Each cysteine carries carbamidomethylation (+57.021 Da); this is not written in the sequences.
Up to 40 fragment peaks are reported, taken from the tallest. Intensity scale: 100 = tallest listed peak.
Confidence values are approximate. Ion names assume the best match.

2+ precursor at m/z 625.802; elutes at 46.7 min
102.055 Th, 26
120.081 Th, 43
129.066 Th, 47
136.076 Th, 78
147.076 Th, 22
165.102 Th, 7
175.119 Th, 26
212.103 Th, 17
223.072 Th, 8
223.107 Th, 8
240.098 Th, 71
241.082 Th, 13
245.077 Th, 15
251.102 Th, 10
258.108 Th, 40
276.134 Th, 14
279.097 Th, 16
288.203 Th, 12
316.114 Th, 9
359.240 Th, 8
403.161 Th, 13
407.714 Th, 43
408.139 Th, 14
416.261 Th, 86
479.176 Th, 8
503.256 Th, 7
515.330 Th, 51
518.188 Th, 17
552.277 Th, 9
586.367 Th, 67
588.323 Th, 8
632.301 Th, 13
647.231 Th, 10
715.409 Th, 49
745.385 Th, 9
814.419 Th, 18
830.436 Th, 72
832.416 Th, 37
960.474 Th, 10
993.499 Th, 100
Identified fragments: 175.12: y1+ +R | 288.20: y2+ +L | 359.24: y3+ +A | 416.26: y4+ +G | 515.33: y5+ +V | 586.37: y6+ +A | 715.41: y7+ +E | 830.44: y8+ +D | 993.50: y9+ +Y | 258.11: b2+ +EQ | 552.28: y10-H2O++ | 240.10: b2-H2O+ | 241.08: b2-NH3+ | 403.16: b3-H2O+ | 518.19: b4-H2O+ | 647.23: b5-H2O+ | 102.06: a1+ | 129.07: int GA | 245.08: int DE | 251.10: int YD-CO | 279.10: int YD | 316.11: int DEA | 408.14: int YDE | 479.18: int YDEA | 136.08: immonium Y
Putative peptide: EQYDEAVGALR [99%]
Modified residues: none | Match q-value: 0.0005 | From protein: Cell division coordinator CpoB (ybgF, A0A3G8M3X0) | Location: 206-216 | Precursor neutral mass: 1249.589 Da | Order not shown by the fragments: E1-Q2
Likely co-fragmented peptide: AAFQSLEEQAR (2+), giving 503.26: y4+ | 632.30: y5+ | 745.39: y6+ | 832.42: y7+ | 960.47: y8+

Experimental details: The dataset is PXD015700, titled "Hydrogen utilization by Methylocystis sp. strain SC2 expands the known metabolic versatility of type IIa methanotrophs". The analysed material came from Methylocystis hydrogenophila. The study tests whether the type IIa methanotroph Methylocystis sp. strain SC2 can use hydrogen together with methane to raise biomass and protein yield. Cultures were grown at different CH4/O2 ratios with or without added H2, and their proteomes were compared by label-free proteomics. Sample conditions: strain: SC2; material: cells. The digesting enzyme was trypsin. Instrument: Q Exactive.